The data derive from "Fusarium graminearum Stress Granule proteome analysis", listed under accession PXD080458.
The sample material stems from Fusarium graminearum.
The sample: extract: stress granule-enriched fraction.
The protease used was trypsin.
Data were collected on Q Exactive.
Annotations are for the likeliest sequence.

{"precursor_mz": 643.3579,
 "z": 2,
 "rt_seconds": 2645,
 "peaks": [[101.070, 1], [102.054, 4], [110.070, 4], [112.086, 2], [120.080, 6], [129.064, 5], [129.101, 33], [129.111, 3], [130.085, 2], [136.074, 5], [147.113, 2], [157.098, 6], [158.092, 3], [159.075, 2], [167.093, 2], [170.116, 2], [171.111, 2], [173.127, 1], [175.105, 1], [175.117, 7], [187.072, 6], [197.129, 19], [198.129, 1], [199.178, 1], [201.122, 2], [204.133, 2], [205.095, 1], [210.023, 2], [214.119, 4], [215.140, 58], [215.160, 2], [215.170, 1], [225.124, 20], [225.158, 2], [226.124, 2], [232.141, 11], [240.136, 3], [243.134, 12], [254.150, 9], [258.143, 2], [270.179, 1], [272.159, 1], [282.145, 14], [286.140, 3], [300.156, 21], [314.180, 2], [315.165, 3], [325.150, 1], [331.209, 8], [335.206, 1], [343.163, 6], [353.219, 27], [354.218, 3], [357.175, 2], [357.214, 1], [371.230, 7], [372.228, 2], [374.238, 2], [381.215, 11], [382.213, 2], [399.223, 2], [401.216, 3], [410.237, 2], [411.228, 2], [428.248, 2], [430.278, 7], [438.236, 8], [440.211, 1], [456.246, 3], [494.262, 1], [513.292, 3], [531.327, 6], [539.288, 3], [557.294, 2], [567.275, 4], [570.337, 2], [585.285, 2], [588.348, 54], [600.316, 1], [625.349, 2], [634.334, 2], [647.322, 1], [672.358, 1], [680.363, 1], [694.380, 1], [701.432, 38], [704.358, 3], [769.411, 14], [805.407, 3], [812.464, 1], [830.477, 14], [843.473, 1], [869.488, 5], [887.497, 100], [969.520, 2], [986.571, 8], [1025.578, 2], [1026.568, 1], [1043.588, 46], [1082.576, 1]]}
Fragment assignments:
175.12	y1 +R
232.14	y2 +G
331.21	y3 +V
430.28	y4 +V
531.33	y5 +T
588.35	y6 +G
701.43	y7 +I
830.48	y8 +E
887.50	y9 +G
986.57	y10 +V
1043.59	y11 +G
243.13	b2 +EI
300.16	b3 +G
399.22	b4 +V
456.25	b5 +G
585.29	b6 +E
158.09	y1-NH3
314.18	y3-NH3
570.34	y6-H2O
812.46	y8-H2O
869.49	y9-H2O
1025.58	y11-H2O
1026.57	y11-NH3
513.29	y11-H2O^2+
225.12	b2-H2O
282.15	b3-H2O
381.22	b4-H2O
438.24	b5-H2O
567.28	b6-H2O
680.36	b7-H2O
102.05	a1
215.14	a2
272.16	a3
371.23	a4
428.25	a5
557.29	a6
157.10	internal GV
159.08	internal GT
187.07	internal GE
201.12	internal TV
214.12	internal GVG
270.18	internal IGV
286.14	internal VGE
343.16	internal GVGE
357.18	internal GEIG
357.21	internal GTVV
112.09	R-NH3 immonium
Likeliest peptide: EIGVGEIGTVVGR
Estimated confidence: confident
Mods: none | Formula: C55H96N16O19 | Monoisotopic mass: 1284.7038 Da | Error: -2.0 ppm | Cleavages seen: 11 of 12 | Protein's organism: Gibberella zeae | Precursor neutral mass: 1284.701 Da